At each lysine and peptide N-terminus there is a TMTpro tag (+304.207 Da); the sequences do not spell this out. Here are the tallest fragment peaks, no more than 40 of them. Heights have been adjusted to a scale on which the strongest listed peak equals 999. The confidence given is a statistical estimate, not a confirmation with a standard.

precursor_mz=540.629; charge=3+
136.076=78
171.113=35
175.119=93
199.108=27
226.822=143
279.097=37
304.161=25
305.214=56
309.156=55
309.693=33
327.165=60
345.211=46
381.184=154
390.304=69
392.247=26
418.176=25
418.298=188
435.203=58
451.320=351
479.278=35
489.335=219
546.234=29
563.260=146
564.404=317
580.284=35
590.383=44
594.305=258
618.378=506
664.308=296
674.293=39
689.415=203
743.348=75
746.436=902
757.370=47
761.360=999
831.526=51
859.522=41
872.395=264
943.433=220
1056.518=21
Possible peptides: {"LAEAGIPTQMER": "99%"}
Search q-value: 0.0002
Peak annotations: 171.11: internal GI, 175.12: y1, 199.11: internal PT, 304.16: y2, 305.21: cleaved tag, 309.16: internal PTQ-H2O, 327.17: internal PTQ, 381.18: y6++, 390.30: a1, 418.18: y3-NH3, 418.30: b1, 435.20: y3, 489.34: b2, 546.23: y4-NH3, 563.26: y4, 590.38: a3, 618.38: b3, 664.31: y5, 689.42: b4, 743.35: y6-H2O, 746.44: b5, 761.36: y6, 831.53: a6, 859.52: b6
Apparently also in the isolation window: SSDYDAIIK (3+), giving 451.32: y1, 479.28: b2, 564.40: y2, 594.31: b3, 757.37: b4, 872.40: b5, 943.43: b6, 1056.52: b7

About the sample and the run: Digest: trypsin. The spectra were recorded on Orbitrap Fusion Lumos.